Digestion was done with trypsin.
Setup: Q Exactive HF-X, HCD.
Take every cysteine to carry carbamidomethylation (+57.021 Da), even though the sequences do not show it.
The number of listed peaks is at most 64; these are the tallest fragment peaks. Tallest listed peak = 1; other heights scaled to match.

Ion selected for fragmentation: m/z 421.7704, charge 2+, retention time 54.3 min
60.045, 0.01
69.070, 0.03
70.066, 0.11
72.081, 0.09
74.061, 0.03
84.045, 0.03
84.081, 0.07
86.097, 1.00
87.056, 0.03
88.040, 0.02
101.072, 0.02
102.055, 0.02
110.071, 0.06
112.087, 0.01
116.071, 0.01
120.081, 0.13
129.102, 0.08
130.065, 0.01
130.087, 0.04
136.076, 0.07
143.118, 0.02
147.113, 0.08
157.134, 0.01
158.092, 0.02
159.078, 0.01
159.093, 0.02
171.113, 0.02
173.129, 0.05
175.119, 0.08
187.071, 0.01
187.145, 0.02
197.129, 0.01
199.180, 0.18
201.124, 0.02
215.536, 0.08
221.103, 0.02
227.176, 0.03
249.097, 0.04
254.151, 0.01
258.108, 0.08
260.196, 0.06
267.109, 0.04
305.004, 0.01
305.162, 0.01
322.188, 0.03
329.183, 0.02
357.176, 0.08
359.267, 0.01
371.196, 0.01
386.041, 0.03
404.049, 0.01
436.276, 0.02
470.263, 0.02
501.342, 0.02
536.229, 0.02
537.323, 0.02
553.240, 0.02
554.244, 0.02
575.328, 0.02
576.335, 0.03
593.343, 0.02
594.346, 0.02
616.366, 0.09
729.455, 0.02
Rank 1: LLDAAVIK (probable, 85%); or LLVQEIK (unlikely, 10%)
Mass error: -1.3 ppm
Neutral mass: 841.526 Da
Order not shown by the fragments: none
Peak annotations (first sequence):
86.10 → Imm-L/I
199.18 → a2
616.37 → y6
72.08 → Imm-V
129.10 → y1-H2O
258.11 → int. DAA
147.11 → y1
357.18 → int. DAAV
84.08 → Imm-K-NH3
260.20 → y2
130.09 → y1-NH3
227.18 → b2
501.34 → y5
88.04 → Imm-D
729.46 → y7
171.11 → int. AV
143.12 → int. AV-CO
359.27 → y3
371.20 → int. LDAA
187.07 → int. DA
159.08 → int. DA-CO